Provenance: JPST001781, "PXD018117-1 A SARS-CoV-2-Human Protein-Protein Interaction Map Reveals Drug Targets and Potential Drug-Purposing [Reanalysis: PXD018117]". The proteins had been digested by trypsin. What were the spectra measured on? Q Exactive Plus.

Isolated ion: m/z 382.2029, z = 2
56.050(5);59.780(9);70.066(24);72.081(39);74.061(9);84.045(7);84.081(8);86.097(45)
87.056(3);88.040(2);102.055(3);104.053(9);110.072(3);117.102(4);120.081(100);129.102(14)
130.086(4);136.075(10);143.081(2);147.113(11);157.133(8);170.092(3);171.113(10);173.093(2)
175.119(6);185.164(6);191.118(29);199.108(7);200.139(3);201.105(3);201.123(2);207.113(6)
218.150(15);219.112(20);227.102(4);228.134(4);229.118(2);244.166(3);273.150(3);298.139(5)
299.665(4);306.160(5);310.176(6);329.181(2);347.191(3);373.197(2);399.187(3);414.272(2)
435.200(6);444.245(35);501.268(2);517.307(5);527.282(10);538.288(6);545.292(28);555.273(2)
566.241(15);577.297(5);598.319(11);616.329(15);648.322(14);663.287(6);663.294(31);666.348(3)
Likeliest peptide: FATPEAK (very strong)
Modified residues: none; Chemical formula: C35H54N8O11; Error: +0.1 ppm; Share of listed intensity explained: 59%; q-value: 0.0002; Observed mass: 762.391 Da; Stretches of unproven order: none
Peak labels: 70.066 [imm. P]; 74.061 [imm. T]; 84.045 [imm. E-H2O]; 84.081 [imm. K-NH3]; 102.055 [imm. E]; 120.081 [imm. F]; 129.102 [y1-H2O]; 130.086 [y1-NH3]; 147.113 [y1]; 171.113 [internal TP-CO]; 173.093 [internal AT]; 191.118 [a2]; 199.108 [internal TP]; 200.139 [y2-H2O]; 201.123 [y2-NH3]; 218.150 [y2]; 219.112 [b2]; 227.102 [internal PE]; 273.150 [y5++]; 298.139 [internal PEA]; 299.665 [y6-H2O++]; 329.181 [y3-H2O]; 347.191 [y3]; 373.197 [p-H2O++]; 399.187 [internal ATPE]; 444.245 [y4]; 527.282 [y5-H2O]; 545.292 [y5]; 598.319 [y6-H2O]; 616.329 [y6]